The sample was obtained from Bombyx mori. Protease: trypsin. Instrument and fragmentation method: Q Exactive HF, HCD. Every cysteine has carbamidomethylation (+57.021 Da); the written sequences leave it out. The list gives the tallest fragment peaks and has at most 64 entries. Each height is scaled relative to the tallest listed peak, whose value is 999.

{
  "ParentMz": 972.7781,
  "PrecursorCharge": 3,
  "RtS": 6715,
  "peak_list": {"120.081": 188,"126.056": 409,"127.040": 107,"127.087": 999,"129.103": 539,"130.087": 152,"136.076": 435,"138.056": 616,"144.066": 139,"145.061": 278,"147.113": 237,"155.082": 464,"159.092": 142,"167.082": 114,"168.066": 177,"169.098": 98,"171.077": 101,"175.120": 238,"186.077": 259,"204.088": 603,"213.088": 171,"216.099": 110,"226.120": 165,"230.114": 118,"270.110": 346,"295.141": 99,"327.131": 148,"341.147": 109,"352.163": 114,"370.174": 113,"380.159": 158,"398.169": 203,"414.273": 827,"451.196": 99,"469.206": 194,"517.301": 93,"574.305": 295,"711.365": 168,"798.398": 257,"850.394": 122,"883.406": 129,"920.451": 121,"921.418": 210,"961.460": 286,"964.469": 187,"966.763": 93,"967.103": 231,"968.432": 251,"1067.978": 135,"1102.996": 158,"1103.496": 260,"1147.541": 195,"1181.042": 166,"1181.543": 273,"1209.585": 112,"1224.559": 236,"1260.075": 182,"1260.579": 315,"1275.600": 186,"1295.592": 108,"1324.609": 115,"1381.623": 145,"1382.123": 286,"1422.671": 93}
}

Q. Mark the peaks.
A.
127.087 a_2
414.273 y_4
129.103 y_1-H2O
155.082 b_2
136.076 Y immonium
270.110 b_3
1260.579 y_23^2+ isotope
574.305 y_5
1382.123 y_26^2+ isotope
961.460 y_8
145.061 int(SG)
1181.543 y_21^2+ isotope
1103.496 y_19^2+ isotope
798.398 y_7
147.113 y_1
1224.559 y_22^2+
967.103 precursor-NH3^3+
921.418 y_26^3+
398.169 b_5
1147.541 y_9
469.206 b_6
120.081 F immonium
1275.600 y_11
1260.075 y_23^2+
213.088 int(PN[Deamidated])
711.365 y_6
1181.042 y_21^2+
1102.996 y_19^2+
380.159 b_5-H2O
130.087 y_1-NH3
327.131 b_4
1381.623 y_26^2+
159.092 W immonium
230.114 int(AAS)
370.174 a_5
216.099 int(SQ)
341.147 int(PN[Deamidated]GA)
1295.592 y_24^2+
451.196 b_6-H2O
966.763 precursor-H2O^3+
1422.671 y_12

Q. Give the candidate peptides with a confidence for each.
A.
#1 GPN[Deamidated]GAASGVAAQHSQCFGAWYSHCPGLK - 98%